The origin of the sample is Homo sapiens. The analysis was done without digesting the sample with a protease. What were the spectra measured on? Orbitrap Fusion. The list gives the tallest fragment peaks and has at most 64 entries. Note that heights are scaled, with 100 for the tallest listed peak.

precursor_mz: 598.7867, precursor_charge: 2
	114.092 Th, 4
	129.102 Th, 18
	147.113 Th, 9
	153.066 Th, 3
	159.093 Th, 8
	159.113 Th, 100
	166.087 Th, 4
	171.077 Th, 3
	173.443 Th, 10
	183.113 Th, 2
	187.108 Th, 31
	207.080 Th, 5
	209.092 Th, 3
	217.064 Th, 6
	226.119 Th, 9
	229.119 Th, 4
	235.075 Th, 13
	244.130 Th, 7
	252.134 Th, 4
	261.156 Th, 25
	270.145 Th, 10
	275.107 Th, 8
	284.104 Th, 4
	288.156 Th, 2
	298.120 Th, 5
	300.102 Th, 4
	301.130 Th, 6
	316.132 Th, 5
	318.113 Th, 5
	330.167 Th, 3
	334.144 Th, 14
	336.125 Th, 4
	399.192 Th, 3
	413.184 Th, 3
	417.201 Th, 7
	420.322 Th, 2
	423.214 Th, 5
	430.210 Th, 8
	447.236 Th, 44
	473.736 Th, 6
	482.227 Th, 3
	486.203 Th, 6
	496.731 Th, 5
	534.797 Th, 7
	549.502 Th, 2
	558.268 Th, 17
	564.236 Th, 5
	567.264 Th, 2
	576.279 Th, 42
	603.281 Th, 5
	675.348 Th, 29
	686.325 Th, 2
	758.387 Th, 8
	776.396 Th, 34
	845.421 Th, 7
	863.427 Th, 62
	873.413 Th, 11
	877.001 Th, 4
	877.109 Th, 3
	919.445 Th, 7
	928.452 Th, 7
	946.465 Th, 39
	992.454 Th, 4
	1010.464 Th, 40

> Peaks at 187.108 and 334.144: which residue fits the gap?
Gap: 147.036 | Match: methionine (M) with oxidation | Residue mass: 147.035

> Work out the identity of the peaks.
147.113 → y1 +K
261.156 → y2 +N
447.236 → y3 +W
576.279 → y4 +E
675.348 → y5 +V
776.396 → y6 +T
863.427 → y7 +S
1010.464 → y8 +M(+15.99)
187.108 → b2 +SV
334.144 → b3 +M(+15.99)
129.102 → y1-H2O
244.130 → y2-NH3
430.210 → y3-NH3
558.268 → y4-H2O
758.387 → y6-H2O
845.421 → y7-H2O
423.214 → y7-H2O²⁺
946.465 → y8-CH4SO
992.454 → y8-H2O
496.731 → y8-H2O²⁺
270.145 → b3-CH4SO
316.132 → b3-H2O
603.281 → b6-H2O
159.113 → a2
207.080 → internal M(+15.99)S-CO
217.064 → internal M(+15.99)S-H2O
229.119 → internal VE
235.075 → internal M(+15.99)S
288.156 → internal STV
301.130 → internal WN
318.113 → internal M(+15.99)ST-H2O
330.167 → internal TVE
336.125 → internal M(+15.99)ST
417.201 → internal STVE
159.093 → immonium W

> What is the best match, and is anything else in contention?
SVM(+15.99)STVEWNK
Assignment confidence: 99%
Not ruled out: none close

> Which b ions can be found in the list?
b2 and b3.